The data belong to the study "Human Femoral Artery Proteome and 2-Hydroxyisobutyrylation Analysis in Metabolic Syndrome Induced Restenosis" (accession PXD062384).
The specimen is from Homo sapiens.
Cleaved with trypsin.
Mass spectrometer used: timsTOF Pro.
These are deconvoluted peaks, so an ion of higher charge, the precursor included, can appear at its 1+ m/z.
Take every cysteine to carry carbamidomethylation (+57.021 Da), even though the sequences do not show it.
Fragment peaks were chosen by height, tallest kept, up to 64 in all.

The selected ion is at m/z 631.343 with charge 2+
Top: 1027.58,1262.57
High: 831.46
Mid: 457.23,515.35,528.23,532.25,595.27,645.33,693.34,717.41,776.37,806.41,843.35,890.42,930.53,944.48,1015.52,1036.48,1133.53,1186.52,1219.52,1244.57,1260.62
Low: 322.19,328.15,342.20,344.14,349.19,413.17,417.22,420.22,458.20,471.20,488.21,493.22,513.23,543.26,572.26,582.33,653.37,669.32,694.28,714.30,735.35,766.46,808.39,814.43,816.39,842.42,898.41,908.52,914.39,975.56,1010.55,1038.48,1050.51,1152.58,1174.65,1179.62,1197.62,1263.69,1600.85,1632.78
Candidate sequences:
  SFPVNSDVGVLK	99%
Mods: none | Elemental formula: C57H92N14O18 | Calculated mass: 1260.6714 Da | Observed mass: 1260.671 Da
Ions assigned:
y10: 1027.58
y8: 831.46
y9: 930.53
y5: 515.35
y7: 717.41
y10-NH3: 1010.55
y11: 1174.65
int. PVNSD: 513.23
y8-NH3: 814.43